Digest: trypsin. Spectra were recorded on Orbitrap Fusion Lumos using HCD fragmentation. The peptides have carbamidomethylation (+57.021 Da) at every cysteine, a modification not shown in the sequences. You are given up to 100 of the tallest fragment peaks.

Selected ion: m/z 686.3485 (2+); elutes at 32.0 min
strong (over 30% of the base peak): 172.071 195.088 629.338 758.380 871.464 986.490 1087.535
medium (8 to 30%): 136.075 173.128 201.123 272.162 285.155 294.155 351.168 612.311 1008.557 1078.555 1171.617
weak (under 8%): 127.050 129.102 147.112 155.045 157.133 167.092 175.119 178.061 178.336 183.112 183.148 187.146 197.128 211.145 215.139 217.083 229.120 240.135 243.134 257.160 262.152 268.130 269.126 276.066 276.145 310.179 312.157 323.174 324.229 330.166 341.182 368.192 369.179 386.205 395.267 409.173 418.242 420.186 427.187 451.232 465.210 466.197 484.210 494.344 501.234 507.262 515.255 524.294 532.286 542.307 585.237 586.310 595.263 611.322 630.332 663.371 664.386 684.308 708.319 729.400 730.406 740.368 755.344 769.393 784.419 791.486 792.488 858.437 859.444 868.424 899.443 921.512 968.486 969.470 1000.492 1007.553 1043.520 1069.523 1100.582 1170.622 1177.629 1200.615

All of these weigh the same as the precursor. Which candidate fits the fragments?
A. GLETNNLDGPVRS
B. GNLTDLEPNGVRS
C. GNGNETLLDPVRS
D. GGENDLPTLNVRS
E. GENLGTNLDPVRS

Option B: GNLTDLEPNGVRS.

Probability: 99%
Annotated peaks: b2-NH3 (155.045), b2 (172.071), int(LT-CO) (187.146), int(LT-H2O) (197.128), int(DL-CO) (201.123), int(LT) (215.139), int(TD) (217.083), int(DL) (229.120), int(LE) (243.134), a3 (257.160), y2 (262.152), b3-NH3 (268.130), int(PNG) (269.126), b3 (285.155), int(LTD-H2O) (312.157), int(LTD) (330.166), b4-H2O (368.192), b4-NH3 (369.179), b4 (386.205), y4 (418.242), b5-NH3 (484.210), b5 (501.234), y5-NH3 (515.255), int(PNGVR) (524.294), y5 (532.286), y6-H2O (611.322), y6-NH3 (612.311), y6 (629.338), y7-H2O (740.368), y7 (758.380), y8 (871.464), y9-H2O (968.486), y9-NH3 (969.470), y9 (986.490), y10-H2O (1069.523), y10 (1087.535), y11 (1200.615)